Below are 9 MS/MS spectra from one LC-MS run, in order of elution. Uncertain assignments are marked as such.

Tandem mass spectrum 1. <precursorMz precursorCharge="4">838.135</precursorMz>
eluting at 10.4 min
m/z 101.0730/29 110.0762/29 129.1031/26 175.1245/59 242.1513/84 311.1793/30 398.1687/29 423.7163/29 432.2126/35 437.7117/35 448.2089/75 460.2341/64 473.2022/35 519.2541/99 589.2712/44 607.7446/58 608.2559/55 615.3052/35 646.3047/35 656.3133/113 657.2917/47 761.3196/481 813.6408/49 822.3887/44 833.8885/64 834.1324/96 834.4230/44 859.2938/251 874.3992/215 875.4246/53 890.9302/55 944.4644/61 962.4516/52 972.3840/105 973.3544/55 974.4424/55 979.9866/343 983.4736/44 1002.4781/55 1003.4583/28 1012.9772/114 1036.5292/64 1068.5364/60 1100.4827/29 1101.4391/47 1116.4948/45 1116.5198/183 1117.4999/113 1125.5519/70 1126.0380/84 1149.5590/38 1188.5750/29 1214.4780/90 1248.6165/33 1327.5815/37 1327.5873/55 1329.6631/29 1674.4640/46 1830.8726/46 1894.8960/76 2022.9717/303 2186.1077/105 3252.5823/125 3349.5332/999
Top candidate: RAYS(ph)EGDIQNLGANNTPRPGIAGNM(ox)HASGER
Estimated confidence: 99%
Intensity explained: 68%
Fragment ions:
ion	m/z
int. IQ	242.15
b(8)-98(2+)	437.71
y(4)	448.21
b(4)-98	460.23
y(5)	519.25
b(5)-98	589.27
b(10)(2+)	607.74
b(11)-98(2+)	615.31
b(6)-98	646.30
y(6)	656.31
b(7)-98	761.32
precursor-98(4+)	813.64
precursor-17(4+)	833.89
precursor-17(4+) isotope	834.13
b(7)	859.29
b(8)-98	874.40
y(17)(2+)	890.93
b(8)	972.38
y(19)(2+)	983.47
b(9)-98	1002.48
y(20)-17(2+)	1003.46
y(21)-64(2+)	1036.53
y(21)(2+)	1068.54
b(10)-98	1116.49
y(22)-18(2+)	1116.52
y(22)(2+)	1125.55
b(22)(2+)	1188.58
b(10)	1214.48
y(13)-64	1248.62
b(11)	1327.58
y(18)	1894.90
y(20)	2022.97
precursor	3349.53

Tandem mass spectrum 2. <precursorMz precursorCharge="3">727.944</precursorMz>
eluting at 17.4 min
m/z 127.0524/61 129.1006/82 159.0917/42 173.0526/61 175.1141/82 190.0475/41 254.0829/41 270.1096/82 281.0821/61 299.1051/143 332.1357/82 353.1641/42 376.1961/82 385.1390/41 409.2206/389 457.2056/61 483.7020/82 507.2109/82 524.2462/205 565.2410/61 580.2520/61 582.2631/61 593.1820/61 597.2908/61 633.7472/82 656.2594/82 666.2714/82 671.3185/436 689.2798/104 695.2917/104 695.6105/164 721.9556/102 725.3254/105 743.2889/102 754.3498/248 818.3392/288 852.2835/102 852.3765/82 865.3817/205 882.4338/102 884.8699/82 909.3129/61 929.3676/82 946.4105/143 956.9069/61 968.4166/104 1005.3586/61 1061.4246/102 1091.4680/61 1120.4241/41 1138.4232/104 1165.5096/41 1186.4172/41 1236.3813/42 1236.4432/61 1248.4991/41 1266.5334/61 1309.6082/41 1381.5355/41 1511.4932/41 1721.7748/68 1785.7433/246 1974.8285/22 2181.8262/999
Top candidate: GDGS(ph)PSRDGPDDQM(ox)FDSFR
Estimated confidence: 90%
Alternatives: GDGSPS(ph)RDGPDDQM(ox)FDSFR - 5%
The peaks do not settle the modification site.
Intensity explained: 42%
Fragment ions for the leading candidate:
ion	m/z
b(2)	173.05
int. DGP	270.11
y(3)	409.22
y(4)-17	507.21
y(4)	524.25
b(13)-98(2+)	633.75
y(5)	671.32
precursor-98(3+)	695.29
y(6)-64	754.35
y(6)	818.34
b(8)	852.28
y(15)-17(2+)	884.87
b(9)	909.31
y(7)-17	929.37
y(7)	946.41
y(8)	1061.42
b(12)-98	1138.42
y(11)-64	1266.53
b(14)	1511.49
y(15)	1785.74

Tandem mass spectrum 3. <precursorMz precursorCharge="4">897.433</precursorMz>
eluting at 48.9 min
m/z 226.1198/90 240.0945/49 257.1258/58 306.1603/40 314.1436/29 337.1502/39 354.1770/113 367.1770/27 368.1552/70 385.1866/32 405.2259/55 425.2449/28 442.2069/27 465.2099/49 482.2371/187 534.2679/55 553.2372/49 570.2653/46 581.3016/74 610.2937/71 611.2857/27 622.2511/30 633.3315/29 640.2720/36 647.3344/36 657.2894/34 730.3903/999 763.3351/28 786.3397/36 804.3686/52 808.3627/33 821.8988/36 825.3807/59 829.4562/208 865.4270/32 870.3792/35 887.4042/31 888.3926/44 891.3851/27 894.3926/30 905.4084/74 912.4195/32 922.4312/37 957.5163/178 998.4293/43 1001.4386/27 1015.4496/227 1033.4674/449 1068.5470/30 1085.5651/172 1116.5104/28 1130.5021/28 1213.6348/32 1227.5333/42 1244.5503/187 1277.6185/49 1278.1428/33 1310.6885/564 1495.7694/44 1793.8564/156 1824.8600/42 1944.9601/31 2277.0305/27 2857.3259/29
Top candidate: QQQGQSFTQPQQQQSQSFGQPQQQVPVEVMR
Estimated confidence: 99%
Intensity explained: 84%
Fragment ions:
ion	m/z
int. QP	226.12
b(2)-17	240.09
b(2)	257.13
y(2)	306.16
int. QQG	314.14
int. QPQ	354.18
b(3)-18	367.18
b(3)-17	368.16
b(3)	385.19
y(3)	405.23
b(4)	442.21
int. QPQQ	482.24
y(4)	534.27
b(5)-17	553.24
b(5)	570.27
int. PQQQV	581.30
int. PQQQQ	610.29
y(5)	633.33
b(6)-17	640.27
y(11)-17(2+)	647.33
b(6)	657.29
y(6)	730.39
b(7)-18	786.34
b(7)	804.37
y(7)	829.46
y(15)(2+)	865.43
b(8)-18	887.40
b(8)-17	888.39
b(8)	905.41
y(8)	957.52
b(9)-18	1015.45
b(9)	1033.47
y(9)-17	1068.55
y(9)	1085.57
b(10)	1130.50
y(10)	1213.63
y(22)(2+)	1277.62
y(11)	1310.69
y(13)	1495.77
precursor(2+)	1793.86
y(17)	1944.96
b(20)	2277.03
b(25)	2857.33

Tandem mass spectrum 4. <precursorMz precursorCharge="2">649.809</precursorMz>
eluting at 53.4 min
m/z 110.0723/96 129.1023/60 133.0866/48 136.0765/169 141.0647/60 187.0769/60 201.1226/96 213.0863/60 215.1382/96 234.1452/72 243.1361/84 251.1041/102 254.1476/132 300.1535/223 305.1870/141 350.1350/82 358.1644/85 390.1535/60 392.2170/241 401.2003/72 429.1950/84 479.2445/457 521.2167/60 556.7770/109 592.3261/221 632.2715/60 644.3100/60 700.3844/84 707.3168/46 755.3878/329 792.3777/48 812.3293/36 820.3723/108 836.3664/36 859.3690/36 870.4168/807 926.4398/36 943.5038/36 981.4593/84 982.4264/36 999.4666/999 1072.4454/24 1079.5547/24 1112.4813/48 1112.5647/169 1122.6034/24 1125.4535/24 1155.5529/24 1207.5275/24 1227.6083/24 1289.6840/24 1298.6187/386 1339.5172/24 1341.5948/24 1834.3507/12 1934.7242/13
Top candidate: ADIEDYLSSASK
Estimated confidence: 99%
Intensity explained: 76%
Fragment ions:
ion	m/z
y(1)-18	129.10
Imm-Y	136.08
int. LS	201.12
int. IE-28	215.14
y(2)	234.15
int. IE	243.14
b(3)	300.15
y(3)	305.19
y(4)	392.22
a(4)	401.20
b(4)	429.20
y(5)	479.24
y(10)(2+)	556.78
y(6)	592.33
y(7)	755.39
a(7)	792.38
b(7)	820.37
y(8)	870.42
y(9)-18	981.46
y(9)-17	982.43
y(9)	999.47
y(10)	1112.56
precursor	1298.62

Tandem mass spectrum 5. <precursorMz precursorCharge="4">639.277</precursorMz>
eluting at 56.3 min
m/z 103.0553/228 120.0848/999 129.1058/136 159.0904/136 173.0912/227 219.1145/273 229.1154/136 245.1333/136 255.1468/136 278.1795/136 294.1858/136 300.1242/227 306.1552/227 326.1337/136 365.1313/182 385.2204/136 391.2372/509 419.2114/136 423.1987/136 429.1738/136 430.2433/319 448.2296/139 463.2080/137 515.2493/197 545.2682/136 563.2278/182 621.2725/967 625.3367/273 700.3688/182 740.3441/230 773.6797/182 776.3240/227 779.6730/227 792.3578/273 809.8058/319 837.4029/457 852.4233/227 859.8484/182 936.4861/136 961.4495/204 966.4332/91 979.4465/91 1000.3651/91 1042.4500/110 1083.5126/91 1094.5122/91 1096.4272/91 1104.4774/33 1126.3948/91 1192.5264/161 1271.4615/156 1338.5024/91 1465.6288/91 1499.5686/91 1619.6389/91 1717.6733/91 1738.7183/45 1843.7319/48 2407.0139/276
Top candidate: FAEDC(cam)DDHDRVEEVPDSFPFK
Estimated confidence: 90%
Intensity explained: 25%
Fragment ions:
ion	m/z
b(2)	219.11
y(2)	294.19
int. RVE	385.22
y(3)	391.24
y(7)(2+)	419.21
y(5)	625.34
b(13)(2+)	809.81
y(7)	837.40
y(8)	936.49
y(16)(2+)	966.43
b(17)-17(2+)	1000.37
b(14)	1717.67
y(20)	2407.01

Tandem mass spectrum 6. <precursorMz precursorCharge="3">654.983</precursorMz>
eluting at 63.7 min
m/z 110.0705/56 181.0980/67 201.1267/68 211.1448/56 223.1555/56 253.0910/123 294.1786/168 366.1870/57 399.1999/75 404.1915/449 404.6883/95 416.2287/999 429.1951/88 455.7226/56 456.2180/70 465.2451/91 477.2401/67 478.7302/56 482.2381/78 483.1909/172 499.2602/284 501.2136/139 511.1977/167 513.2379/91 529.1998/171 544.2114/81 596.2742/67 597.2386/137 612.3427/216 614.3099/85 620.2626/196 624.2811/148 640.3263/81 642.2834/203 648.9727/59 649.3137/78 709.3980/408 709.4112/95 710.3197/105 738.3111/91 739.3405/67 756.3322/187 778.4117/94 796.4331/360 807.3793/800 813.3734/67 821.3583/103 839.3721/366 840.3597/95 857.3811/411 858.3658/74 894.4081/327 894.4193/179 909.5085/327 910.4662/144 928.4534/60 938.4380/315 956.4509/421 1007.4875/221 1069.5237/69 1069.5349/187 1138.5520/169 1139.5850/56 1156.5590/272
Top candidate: EFDHINTVLSPIT(ph)PGSR
Estimated confidence: 99%
Intensity explained: 76%
Fragment ions:
ion	m/z
Imm-H	110.07
int. PI	211.14
int. DH	253.09
y(4)-17	399.20
y(7)(2+)	404.19
y(4)	416.23
b(7)(2+)	429.20
b(8)(2+)	478.73
y(5)-98	499.26
b(4)-18	511.20
b(4)	529.20
y(5)	597.24
y(6)-98	612.34
b(5)-18	624.28
b(5)	642.28
precursor-18(3+)	648.97
precursor-17(3+)	649.31
y(7)-98	709.40
y(6)	710.32
b(6)-18	738.31
b(6)	756.33
y(8)-98	796.43
y(7)	807.38
b(7)-18	839.37
b(7)-17	840.36
b(7)	857.38
y(8)	894.41
y(9)-98	909.51
a(8)	928.45
b(8)-18	938.44
b(8)	956.45
y(9)	1007.49
b(9)	1069.53
b(10)-18	1138.55
b(10)	1156.56

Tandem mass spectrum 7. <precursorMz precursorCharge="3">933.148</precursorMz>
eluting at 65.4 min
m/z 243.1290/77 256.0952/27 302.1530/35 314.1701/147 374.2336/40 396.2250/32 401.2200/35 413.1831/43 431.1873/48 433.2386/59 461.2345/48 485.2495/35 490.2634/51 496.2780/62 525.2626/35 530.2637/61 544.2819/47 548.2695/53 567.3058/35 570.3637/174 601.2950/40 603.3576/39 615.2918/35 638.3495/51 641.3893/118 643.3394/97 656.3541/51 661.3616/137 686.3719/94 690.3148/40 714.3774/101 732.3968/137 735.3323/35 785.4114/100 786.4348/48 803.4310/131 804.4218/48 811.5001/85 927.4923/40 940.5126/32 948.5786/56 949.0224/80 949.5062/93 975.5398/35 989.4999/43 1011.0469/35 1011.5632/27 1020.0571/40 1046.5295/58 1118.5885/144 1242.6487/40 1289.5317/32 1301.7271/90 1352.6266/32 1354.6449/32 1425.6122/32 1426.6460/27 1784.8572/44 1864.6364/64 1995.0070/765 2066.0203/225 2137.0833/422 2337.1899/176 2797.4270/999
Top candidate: IEAFTVAAPISQTS(ph)PQQHAVAPVGVAK
Estimated confidence: 70%
Alternatives: IEAFTVAAPISQT(ph)SPQQHAVAPVGVAK - 20%; IEAFTVAAPIS(ph)QTSPQQHAVAPVGVAK - 10%
The peaks do not settle the modification site.
Fragment ions for the leading candidate:
ion	m/z
b(3)	314.17
y(4)	374.23
b(4)	461.23
b(5)-18	544.28
y(6)	570.36
y(7)	641.39
b(6)-18	643.34
b(6)	661.36
b(7)-18	714.38
b(7)	732.40
b(8)-18	785.41
b(8)	803.43
y(9)	811.50
y(10)	948.58
y(19)-98(2+)	949.02
y(19)-17(2+)	989.50
y(21)-98(2+)	1020.06
y(22)(2+)	1118.59
y(24)(2+)	1242.65
y(13)	1301.73
y(17)	1784.86
y(19)	1995.01
y(20)	2066.02
y(21)	2137.08
y(23)	2337.19
precursor	2797.43

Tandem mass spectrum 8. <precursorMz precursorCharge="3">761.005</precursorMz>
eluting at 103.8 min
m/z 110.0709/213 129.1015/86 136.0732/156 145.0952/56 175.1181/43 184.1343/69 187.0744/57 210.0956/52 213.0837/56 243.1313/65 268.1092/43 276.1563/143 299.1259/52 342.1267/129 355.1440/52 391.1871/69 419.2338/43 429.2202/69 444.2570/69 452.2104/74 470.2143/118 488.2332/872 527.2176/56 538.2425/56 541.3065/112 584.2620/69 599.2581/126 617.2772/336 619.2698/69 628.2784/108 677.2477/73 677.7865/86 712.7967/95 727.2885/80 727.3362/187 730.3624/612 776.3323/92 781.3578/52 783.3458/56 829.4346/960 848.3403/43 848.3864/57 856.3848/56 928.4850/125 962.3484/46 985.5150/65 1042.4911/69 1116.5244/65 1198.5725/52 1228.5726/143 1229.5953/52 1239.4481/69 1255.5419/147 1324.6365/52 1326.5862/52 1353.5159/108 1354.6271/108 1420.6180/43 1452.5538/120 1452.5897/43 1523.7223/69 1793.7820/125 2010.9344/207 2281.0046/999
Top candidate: ATGS(ph)GNERAEGEGGVVIEPDEK
Estimated confidence: 65%
Alternatives: AT(ph)GSGNERAEGEGGVVIEPDEK - 25%
The peaks do not settle the modification site.
Fragment ions for the leading candidate:
ion	m/z
y(1)-18	129.10
a(2)	145.10
y(2)	276.16
y(3)	391.19
y(4)	488.23
y(5)-18	599.26
y(5)	617.28
b(14)-98(2+)	628.28
b(14)(2+)	677.25
b(16)-98(2+)	727.34
y(6)	730.36
b(16)(2+)	776.33
y(7)	829.43
b(18)-98(2+)	848.39
y(8)	928.49
y(9)	985.52
b(12)	1239.45
b(14)-98	1255.54
b(14)	1353.52
b(15)	1452.59
b(18)	1793.78
y(20)-98	2010.93
precursor	2281.00

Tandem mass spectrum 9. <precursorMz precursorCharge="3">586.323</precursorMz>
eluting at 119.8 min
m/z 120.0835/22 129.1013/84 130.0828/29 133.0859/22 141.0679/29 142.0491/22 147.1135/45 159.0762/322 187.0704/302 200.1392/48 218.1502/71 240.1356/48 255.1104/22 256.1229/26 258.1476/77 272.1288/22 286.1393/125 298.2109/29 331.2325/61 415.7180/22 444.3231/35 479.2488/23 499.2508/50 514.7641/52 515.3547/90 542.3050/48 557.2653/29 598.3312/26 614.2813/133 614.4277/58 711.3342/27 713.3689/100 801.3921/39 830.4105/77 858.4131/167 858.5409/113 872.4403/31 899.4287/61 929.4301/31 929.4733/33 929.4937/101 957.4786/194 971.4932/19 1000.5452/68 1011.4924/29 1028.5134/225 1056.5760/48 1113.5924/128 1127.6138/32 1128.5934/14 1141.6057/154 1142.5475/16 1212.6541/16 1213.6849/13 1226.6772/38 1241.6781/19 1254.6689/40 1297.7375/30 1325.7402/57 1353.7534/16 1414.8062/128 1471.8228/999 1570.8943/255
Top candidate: DAVGGLDRDPFVALLAK
Estimated confidence: 99%
Intensity explained: 56%
Fragment ions:
ion	m/z
Imm-F	120.08
y(1)-18	129.10
y(1)	147.11
a(2)	159.08
b(2)	187.07
y(2)-18	200.14
y(2)	218.15
a(3)	258.15
b(3)	286.14
int. ALL	298.21
y(3)	331.23
y(4)	444.32
y(5)	515.35
y(6)	614.43
y(8)	858.54
b(9)	899.43
y(11)-18	1226.68
y(13)	1414.81
y(14)	1471.82
y(15)	1570.89

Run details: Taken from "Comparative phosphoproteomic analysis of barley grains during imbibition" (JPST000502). The sample: organism: Hordeum vulgare; strain: Golden Promise; material: embryo; extract: phosphopeptide enrichment (HAMMOC, titania). The sample was digested using trypsin. Data acquired on TripleTOF 5600.